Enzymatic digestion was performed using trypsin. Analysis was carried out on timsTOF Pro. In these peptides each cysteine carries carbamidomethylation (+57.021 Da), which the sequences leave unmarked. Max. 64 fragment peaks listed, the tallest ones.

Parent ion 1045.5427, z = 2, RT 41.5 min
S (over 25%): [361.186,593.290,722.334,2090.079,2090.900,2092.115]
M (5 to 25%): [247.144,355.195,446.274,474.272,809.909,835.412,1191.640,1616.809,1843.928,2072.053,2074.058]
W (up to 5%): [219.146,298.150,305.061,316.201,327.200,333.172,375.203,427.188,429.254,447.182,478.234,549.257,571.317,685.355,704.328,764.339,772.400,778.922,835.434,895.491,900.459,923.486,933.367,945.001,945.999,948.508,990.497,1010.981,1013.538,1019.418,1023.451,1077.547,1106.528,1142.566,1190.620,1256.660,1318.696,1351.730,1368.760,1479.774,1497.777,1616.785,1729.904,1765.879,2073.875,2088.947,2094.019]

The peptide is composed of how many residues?
Residue count: 18.

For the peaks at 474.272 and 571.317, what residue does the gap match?
Difference 97.045, in line with proline (P) (residue mass 97.053).

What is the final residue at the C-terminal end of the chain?
Lysine [K].

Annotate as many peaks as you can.
219.15 = a_2, 247.14 = b_2, 327.20 = int VNL, 333.17 = y_3, 361.19 = b_3, 446.27 = a_4, 474.27 = b_4, 478.23 = y_4-H2O, 571.32 = b_5, 593.29 = y_5, 685.36 = b_6, 704.33 = y_6-H2O, 722.33 = y_6, 772.40 = b_7, 835.41 = y_7, 900.46 = b_8, 948.51 = y_8, 1013.54 = b_9, 1077.55 = y_9, 1142.57 = b_10, 1190.62 = y_10, 1318.70 = y_11, 1351.73 = b_12-NH3, 1368.76 = b_12, 1479.77 = b_13-H2O, 1497.78 = b_13, 1616.81 = y_14, 1729.90 = y_15, 1843.93 = y_16, 2090.08 = prec

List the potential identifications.
FVNLPNSQIELIEPYGEK
How sure: high

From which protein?
Methylmalonyl CoA epimerase (CCNA_02011, A0A0H3C7Z1), residues 46 to 63.

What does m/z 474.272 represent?
m/z 474.272 is assigned as b_4, that is, the first 4 residues (FVNL), charge 1+.

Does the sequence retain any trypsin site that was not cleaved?
Missed cleavages: none.

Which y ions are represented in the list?
y3, y5, y6, y7, y8, y9, y10, y11, y14, y15 and y16.